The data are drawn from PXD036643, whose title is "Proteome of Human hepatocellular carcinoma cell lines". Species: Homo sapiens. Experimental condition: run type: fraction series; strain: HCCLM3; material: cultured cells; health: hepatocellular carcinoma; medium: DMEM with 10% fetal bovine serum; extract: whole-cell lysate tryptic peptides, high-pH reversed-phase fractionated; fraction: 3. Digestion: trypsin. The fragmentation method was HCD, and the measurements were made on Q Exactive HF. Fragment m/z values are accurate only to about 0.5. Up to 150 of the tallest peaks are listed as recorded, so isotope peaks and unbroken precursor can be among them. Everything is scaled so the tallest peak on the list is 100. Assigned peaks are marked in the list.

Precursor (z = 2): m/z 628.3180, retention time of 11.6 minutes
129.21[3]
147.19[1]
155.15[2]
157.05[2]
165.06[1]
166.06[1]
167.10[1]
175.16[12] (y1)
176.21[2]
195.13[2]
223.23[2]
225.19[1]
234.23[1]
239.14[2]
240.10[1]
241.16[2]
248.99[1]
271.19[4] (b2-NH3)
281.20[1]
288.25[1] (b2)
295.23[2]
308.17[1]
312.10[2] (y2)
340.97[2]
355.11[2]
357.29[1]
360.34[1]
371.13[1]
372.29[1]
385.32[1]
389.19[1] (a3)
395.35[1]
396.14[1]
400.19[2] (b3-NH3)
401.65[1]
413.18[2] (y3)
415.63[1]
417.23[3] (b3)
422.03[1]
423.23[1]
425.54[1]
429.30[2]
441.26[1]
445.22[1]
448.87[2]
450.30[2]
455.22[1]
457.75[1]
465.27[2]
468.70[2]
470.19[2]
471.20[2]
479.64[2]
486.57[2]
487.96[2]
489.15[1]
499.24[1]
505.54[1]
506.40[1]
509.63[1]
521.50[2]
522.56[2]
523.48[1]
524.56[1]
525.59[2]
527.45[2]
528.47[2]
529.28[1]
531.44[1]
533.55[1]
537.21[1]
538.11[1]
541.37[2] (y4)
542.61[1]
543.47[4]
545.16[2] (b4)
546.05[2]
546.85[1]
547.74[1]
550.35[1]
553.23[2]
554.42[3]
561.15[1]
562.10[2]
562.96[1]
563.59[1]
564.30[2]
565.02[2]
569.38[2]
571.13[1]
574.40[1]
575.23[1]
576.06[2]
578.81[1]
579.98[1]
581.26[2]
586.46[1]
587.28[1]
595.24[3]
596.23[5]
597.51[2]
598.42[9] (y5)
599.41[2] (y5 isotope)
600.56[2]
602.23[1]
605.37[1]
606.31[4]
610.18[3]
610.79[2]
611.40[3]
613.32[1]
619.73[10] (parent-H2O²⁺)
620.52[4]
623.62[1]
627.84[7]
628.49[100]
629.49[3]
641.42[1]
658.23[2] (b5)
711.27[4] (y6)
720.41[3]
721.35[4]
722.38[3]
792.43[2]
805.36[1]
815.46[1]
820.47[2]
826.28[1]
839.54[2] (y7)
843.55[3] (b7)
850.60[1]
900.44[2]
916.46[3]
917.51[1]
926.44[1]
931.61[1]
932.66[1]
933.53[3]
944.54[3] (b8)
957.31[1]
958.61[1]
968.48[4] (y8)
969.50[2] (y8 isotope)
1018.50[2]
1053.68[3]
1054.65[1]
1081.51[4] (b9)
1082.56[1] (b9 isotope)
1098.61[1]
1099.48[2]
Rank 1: MREQIGQTHR
Match confidence: high, 99%
Modified residues: none; Elemental formula: C50H86N20O16S; Calculated mass: 1254.6251 Da; Error: -2.9 ppm; Explained intensity: 19%; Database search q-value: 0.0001; From protein: Mediator of RNA polymerase II transcription subunit 25 (MED25, Q71SY5); Residues: 131-140; Protein's organism: Homo sapiens; Precursor neutral mass: 1254.621 Da